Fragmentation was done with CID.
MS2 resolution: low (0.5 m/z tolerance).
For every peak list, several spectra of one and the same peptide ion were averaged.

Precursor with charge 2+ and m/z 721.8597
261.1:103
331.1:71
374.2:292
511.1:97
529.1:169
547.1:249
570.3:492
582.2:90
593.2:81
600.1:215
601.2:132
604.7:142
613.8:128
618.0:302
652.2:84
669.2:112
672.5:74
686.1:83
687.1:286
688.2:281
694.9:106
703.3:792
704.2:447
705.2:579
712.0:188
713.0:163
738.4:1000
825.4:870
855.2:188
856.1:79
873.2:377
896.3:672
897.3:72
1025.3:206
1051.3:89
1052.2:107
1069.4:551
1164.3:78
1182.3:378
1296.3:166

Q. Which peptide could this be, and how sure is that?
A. SENSEASPAPVINK (0.99)

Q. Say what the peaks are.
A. y2 261.1, y3 374.2, y5 570.3, y7 738.4, y8 825.4, y9 896.3, y10 1025.3, y12++ 613.8, b3 331.1, b5 547.1, b6 618.0, b7 705.2, b9 873.2, b11 1069.4, b12 1182.3, b13 1296.3, y12-H2O++ 604.7, y13-H2O++ 669.2, b5-H2O 529.1, b6-H2O 600.1, b7-H2O 687.1, b9-H2O 855.2, b11-H2O 1051.3, b12-H2O 1164.3, y9 M+1 897.3

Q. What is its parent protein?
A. Splicing factor U2AF-associated protein 2 (uap2, O43120), residues 97 to 110.